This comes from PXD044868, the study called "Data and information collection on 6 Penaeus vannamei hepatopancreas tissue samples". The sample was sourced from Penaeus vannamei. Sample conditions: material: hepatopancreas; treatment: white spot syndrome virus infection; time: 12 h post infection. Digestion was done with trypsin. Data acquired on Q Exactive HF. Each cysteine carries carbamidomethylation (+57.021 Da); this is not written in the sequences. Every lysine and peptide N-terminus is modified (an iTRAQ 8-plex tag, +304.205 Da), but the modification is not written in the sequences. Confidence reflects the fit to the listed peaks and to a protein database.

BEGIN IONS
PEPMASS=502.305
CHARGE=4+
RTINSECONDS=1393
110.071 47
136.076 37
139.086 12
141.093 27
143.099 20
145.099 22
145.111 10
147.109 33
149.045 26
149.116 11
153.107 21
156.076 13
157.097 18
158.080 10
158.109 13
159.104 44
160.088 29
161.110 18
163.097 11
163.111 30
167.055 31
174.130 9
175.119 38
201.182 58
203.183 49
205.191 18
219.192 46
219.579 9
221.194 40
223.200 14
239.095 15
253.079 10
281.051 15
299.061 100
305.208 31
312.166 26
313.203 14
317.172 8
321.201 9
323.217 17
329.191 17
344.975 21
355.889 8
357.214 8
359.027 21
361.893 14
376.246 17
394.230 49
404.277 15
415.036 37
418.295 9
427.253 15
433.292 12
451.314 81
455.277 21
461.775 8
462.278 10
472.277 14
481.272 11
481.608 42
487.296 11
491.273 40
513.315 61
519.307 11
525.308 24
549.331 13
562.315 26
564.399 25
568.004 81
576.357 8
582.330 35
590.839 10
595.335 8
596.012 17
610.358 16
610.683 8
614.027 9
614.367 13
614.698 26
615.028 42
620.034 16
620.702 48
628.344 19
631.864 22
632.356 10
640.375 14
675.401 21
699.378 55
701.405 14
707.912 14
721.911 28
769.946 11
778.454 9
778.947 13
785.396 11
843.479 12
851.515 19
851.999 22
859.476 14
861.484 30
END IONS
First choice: GKDRDVYIK (high)
PTMs: only the fixed ones
Chemical formula: C69[13C]21H152N23[15N]3O24
Calculated monoisotopic mass: 2005.2088 Da
Matched intensity: 20%
Bonds covered: 6 of 8
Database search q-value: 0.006
Protein's organism: Penaeus vannamei
Measured neutral mass: 2005.191 Da
Stretches of unproven order: G1-D3
Annotation: 451.31 (y1); 394.23 (b5+++); 481.61 (b7+++); 136.08 (imm Y); 582.33 (b5-NH3++); 305.21 (intact tag); 721.91 (b7++); 564.40 (y2); 631.86 (b6-NH3++); 455.28 (b3++); 427.25 (b6+++); 640.38 (b6++); 549.33 (y6++); 519.31 (b8+++); 769.95 (b8-NH3++); 462.28 (y5-H2O++); 590.84 (b5++); 778.45 (b8++); 355.89 (b4+++)